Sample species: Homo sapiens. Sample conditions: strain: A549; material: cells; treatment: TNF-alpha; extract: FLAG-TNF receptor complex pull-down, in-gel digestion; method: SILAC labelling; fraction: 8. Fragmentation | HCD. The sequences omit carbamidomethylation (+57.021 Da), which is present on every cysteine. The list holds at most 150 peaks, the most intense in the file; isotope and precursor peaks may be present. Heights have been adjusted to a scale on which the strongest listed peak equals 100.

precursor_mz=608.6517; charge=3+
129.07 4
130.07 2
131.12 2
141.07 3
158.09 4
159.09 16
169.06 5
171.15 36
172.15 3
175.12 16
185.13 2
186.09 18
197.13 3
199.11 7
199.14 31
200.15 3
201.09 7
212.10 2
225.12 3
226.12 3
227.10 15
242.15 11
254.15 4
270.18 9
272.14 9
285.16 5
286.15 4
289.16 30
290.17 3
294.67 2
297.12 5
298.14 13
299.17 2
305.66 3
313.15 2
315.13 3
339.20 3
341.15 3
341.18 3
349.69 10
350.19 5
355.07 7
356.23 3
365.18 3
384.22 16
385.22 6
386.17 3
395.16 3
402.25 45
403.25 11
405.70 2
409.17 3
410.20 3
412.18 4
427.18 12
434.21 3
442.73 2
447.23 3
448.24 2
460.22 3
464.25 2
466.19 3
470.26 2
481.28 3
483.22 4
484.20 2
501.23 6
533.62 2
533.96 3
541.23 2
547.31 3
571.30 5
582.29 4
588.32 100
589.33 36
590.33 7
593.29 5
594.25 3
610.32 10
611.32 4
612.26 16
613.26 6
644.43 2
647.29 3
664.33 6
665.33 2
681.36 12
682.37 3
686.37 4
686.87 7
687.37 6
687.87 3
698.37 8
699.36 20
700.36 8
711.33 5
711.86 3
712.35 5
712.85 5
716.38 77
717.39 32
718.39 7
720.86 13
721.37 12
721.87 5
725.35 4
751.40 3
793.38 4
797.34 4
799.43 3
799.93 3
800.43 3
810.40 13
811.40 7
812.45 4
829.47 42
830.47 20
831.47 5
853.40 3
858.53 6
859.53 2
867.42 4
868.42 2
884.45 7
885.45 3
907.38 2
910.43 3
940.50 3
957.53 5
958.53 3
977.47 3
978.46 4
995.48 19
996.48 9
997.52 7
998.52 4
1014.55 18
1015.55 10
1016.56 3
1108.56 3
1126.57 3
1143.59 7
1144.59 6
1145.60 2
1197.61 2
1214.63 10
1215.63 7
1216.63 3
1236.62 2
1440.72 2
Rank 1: VVANPQ[+0.9840]AEGQLQWLNR
Probability: 99%
Molecular formula: C80H126N24O25
Monoisotopic mass: 1822.9326 Da
Intensity explained: 83%
Protein: Tumor necrosis factor (TNF, P01375)
Position in protein: 92-107
Taxon: Homo sapiens
Order taken from the database: none
Matched peaks: 158.09 is y1-NH3, 159.09 is immonium W, 171.15 is a2, 172.15 is a2 M+1, 175.12 is y1, 186.09 is internal AN, 199.11 is internal PQ[+0.9840]-CO, 199.14 is b2, 200.15 is b2 M+1, 201.09 is internal Q[+0.9840]A, 212.10 is internal NP, 227.10 is internal PQ[+0.9840], 242.15 is internal QL, 270.18 is b3, 272.14 is y2-NH3, 285.16 is internal VAN, 286.15 is y4-NH3^2+, 289.16 is y2, 290.17 is y2 M+1, 294.67 is y4^2+, 297.12 is internal EGQ-H2O, 298.14 is internal PQ[+0.9840]A, 299.17 is internal GQL, 315.13 is internal EGQ, 341.15 is internal NPQ[+0.9840], 356.23 is a4, 384.22 is b4, 385.22 is b4 M+1, 386.17 is internal AEGQ, 402.25 is y3, 403.25 is y3 M+1, 412.18 is internal ANPQ[+0.9840], 427.18 is internal PQ[+0.9840]AE, 464.25 is b5-NH3, 481.28 is b5, 484.20 is internal PQ[+0.9840]AEG, 571.30 is y4-NH3, 588.32 is y4, 589.33 is y4 M+1, 590.33 is y4 M+2, 593.29 is b6-NH3, 610.32 is b6, 611.32 is b6 M+1, 612.26 is internal PQ[+0.9840]AEGQ, 613.26 is internal PQ[+0.9840]AEGQ M+1, 664.33 is b7-NH3, 665.33 is b7-NH3 M+1, 681.36 is b7, 682.37 is b7 M+1, 699.36 is y5-NH3, 700.36 is y5-NH3 M+1, 711.86 is y12-H2O^2+, 712.35 is y12-NH3^2+, 712.85 is y12-NH3^2+ M+1, 716.38 is y5, 717.39 is y5 M+1, 718.39 is y5 M+2, 720.86 is y12^2+, 721.37 is y12^2+ M+1, 721.87 is y12^2+ M+2, 793.38 is b8-NH3, 810.40 is b8, 811.40 is b8 M+1, 812.45 is y6-NH3, 829.47 is y6, 830.47 is y6 M+1, 831.47 is y6 M+2, 867.42 is b9, 868.42 is b9 M+1, 940.50 is y7-NH3, 957.53 is y7, 958.53 is y7 M+1, 977.47 is b10-H2O, 978.46 is b10-NH3, 995.48 is b10, 996.48 is b10 M+1, 997.52 is y8-NH3, 998.52 is y8-NH3 M+1, 1014.55 is y8, 1015.55 is y8 M+1, 1016.56 is y8 M+2, 1108.56 is b11, 1126.57 is y9-NH3, 1143.59 is y9, 1144.59 is y9 M+1, 1145.60 is y9 M+2, 1197.61 is y10-NH3, 1214.63 is y10, 1215.63 is y10 M+1, 1216.63 is y10 M+2, 1236.62 is b12, 1440.72 is y12